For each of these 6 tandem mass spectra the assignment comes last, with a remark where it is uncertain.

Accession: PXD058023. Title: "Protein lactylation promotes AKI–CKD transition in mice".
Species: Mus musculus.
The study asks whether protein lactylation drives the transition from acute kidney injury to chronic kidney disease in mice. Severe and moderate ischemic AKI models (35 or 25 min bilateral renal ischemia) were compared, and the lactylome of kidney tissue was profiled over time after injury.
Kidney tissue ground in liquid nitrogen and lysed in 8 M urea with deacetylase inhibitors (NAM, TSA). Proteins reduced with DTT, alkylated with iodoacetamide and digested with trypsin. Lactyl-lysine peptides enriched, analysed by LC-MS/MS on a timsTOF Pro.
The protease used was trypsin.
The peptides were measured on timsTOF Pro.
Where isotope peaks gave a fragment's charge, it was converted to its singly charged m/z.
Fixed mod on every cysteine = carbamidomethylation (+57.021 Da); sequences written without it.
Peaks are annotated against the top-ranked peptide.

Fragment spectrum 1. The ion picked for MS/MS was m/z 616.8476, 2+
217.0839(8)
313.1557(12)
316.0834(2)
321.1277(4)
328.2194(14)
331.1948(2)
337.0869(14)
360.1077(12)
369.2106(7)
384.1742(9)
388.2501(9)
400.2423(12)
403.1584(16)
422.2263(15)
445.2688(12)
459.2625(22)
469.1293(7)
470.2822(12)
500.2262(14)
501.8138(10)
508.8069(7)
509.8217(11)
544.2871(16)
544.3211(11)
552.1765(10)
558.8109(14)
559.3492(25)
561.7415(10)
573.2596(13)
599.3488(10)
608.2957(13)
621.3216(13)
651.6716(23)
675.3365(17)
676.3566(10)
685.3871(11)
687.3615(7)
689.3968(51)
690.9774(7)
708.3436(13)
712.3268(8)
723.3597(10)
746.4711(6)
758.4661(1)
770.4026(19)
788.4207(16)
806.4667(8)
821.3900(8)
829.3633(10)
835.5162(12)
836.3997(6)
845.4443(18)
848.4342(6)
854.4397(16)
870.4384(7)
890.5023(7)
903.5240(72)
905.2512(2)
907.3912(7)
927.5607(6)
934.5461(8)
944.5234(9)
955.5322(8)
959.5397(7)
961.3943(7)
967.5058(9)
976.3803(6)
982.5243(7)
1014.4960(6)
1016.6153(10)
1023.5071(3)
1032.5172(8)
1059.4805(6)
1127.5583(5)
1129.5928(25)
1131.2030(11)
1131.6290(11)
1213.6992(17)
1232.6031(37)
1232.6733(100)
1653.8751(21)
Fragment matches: y3 +LQK 388.2501, y4 +G 445.2688, y6 +ML 689.3968, y7 +K[hydroxyisobutyryl] 903.5240, y8 +I 1016.6153, y8²⁺ 508.8069, b2 +DT 217.0839, b4 +IK[hydroxyisobutyryl] 544.2871, b5 +M 675.3365, b6 +L 788.4207, b7 +G 845.4443, b6-H2O 770.4026, int(IK[hydroxyisobutyryl]M) 459.2625
Candidate: DTIK[hydroxyisobutyryl]MLGLQK
Confidence in the match: 0.90
Chemical formula: C54H97N13O17S; Bond coverage: 6 of 9; Source protein: Large ribosomal subunit protein uL30m (Mrpl30, Q9D7N6); Species: Mus musculus; Neutral mass: 1231.681 Da

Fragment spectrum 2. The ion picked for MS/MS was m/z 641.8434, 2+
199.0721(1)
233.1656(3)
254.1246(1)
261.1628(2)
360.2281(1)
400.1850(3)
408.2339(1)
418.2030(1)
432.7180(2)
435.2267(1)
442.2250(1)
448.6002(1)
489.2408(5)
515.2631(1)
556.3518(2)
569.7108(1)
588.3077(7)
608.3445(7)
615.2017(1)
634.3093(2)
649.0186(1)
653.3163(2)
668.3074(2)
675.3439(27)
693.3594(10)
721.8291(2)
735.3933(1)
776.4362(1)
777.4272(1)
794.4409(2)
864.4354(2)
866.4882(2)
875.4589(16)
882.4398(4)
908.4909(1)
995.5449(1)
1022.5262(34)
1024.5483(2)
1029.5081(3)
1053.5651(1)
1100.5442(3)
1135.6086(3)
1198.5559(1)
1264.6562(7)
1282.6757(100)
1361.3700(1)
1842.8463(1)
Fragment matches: y3 +ENR 418.2030, y4 +A 489.2408, y5 +V 588.3077, y6 +S 675.3439, y7 +K[Lactyl] 875.4589, y8 +F 1022.5262, y9 +L 1135.6086, b2 +FL 261.1628, b3 +F 408.2339, b4 +K[Lactyl] 608.3445, b6 +SV 794.4409, b6-H2O 776.4362, b6-NH3 777.4272, a2 233.1656, prec 1282.6757, int(FK[Lactyl]S) 435.2267
Candidate: FLFK[Lactyl]SVAENR
Confidence in the match: 0.90
Chemical formula: C59H91N15O17; Bond coverage: 7 of 9; Neutral mass: 1281.672 Da

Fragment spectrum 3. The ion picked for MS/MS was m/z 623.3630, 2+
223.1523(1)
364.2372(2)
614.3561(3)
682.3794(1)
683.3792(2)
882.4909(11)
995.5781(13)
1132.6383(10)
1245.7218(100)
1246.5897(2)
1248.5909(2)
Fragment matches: y5 682.3794, y7 +TV 882.4909, y8 +I 995.5781, y9 +H 1132.6383, b3 +LHI 364.2372, a2 223.1523, prec-H2O²⁺ 614.3561, prec 1245.7218
Candidate: LHITVSK[hydroxyisobutyryl]AYK
Confidence in the match: 0.35
Neutral mass: 1244.711 Da

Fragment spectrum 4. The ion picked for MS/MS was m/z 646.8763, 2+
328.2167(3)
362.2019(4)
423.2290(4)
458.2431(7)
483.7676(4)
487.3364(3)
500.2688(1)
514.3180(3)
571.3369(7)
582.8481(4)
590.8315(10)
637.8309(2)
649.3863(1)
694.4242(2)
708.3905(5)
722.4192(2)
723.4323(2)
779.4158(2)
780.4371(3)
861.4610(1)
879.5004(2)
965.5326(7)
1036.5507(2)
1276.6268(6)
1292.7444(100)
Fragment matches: y3 +PWR 458.2431, y4 +L 571.3369, y5 +H 708.3905, y6 +A 779.4158, y8 +SV 965.5326, b2 +LK[hydroxyisobutyryl] 328.2167, b4 +SV 514.3180, b6 +AH 722.4192, y7-NH3 861.4610, a6 694.4242, prec 1292.7444
Candidate: LK[hydroxyisobutyryl]SVAHLPWR
Confidence in the match: 0.85
Chemical formula: C61H97N17O14; Bond coverage: 5 of 9; Source protein: Putative lipid scramblase CLPTM1 (Clptm1, Q8VBZ3); Species: Mus musculus; Neutral mass: 1291.738 Da

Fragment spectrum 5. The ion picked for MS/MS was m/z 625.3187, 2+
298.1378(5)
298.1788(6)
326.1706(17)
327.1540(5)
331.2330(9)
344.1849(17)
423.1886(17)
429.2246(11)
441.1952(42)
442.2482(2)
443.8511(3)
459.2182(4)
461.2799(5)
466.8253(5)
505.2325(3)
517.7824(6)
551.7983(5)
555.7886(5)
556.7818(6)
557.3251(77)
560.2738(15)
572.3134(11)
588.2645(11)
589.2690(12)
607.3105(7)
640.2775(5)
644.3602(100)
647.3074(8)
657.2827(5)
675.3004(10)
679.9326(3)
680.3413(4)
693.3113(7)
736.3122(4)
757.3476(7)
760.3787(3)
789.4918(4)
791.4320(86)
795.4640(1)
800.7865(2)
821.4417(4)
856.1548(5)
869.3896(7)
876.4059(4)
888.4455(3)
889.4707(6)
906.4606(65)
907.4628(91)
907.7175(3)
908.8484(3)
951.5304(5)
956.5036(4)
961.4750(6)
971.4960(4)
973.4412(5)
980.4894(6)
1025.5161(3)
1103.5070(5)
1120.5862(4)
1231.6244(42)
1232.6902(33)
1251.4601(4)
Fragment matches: y3 +ALK 331.2330, y5 +PE 557.3251, y6 +S 644.3602, y7 +F 791.4320, y8 +D 906.4606, y9 +K[hydroxyisobutyryl] 1120.5862, b2 +EK[hydroxyisobutyryl] 344.1849, b5 +DFS 693.3113, b9 1103.5070, y8-H2O 888.4455, y9-H2O²⁺ 551.7983, b2-H2O 326.1706, b2-NH3 327.1540, b3-H2O 441.1952, b4-H2O 588.2645, b5-H2O 675.3004, int(PEA) 298.1378
Candidate: EK[hydroxyisobutyryl]DFSPEALK
Confidence in the match: 0.90
Chemical formula: C56H88N12O20; Bond coverage: 7 of 9; Source protein: Eukaryotic translation initiation factor 3 subunit H (Eif3h, Q91WK2); Species: Mus musculus; Neutral mass: 1248.623 Da

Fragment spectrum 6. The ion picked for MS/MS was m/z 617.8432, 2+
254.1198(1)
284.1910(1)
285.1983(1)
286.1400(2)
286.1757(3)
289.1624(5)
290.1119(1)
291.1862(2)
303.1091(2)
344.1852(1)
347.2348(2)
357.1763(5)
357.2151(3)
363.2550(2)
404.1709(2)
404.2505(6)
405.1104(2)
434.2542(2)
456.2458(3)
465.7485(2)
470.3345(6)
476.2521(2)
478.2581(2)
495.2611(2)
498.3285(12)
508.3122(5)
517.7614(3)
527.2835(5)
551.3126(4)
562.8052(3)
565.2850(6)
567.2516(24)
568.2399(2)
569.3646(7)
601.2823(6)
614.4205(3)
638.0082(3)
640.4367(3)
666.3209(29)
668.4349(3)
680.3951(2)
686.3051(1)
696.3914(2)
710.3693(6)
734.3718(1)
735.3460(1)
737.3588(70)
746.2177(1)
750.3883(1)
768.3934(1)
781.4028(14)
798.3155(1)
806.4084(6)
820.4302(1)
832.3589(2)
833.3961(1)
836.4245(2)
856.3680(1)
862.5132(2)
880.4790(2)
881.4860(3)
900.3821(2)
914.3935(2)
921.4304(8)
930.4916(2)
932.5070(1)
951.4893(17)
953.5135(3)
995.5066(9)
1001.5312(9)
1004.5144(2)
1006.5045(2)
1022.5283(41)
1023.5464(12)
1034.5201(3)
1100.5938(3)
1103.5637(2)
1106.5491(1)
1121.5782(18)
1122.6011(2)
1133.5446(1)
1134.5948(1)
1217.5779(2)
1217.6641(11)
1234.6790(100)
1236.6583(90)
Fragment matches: y2 +NR 289.1624, y4 +YD 567.2516, y5 +V 666.3209, y6 +A 737.3588, y7 +K[hydroxyisobutyryl] 951.4893, y7²⁺ 476.2521, y8 +A 1022.5283, b4 498.3285, b5 +A 569.3646, b6 +V 668.4349, y8-H2O 1004.5144, a4 470.3345, a6 640.4367, prec 1234.6790, int(AK[hydroxyisobutyryl]A) 357.2151
Candidate: IVAK[hydroxyisobutyryl]AVYDNR
Confidence in the match: 0.90
Chemical formula: C55H91N15O17; Bond coverage: 6 of 9; Source protein: E3 ubiquitin-protein ligase HUWE1 (Huwe1, Q7TMY8); Species: Mus musculus; Neutral mass: 1233.672 Da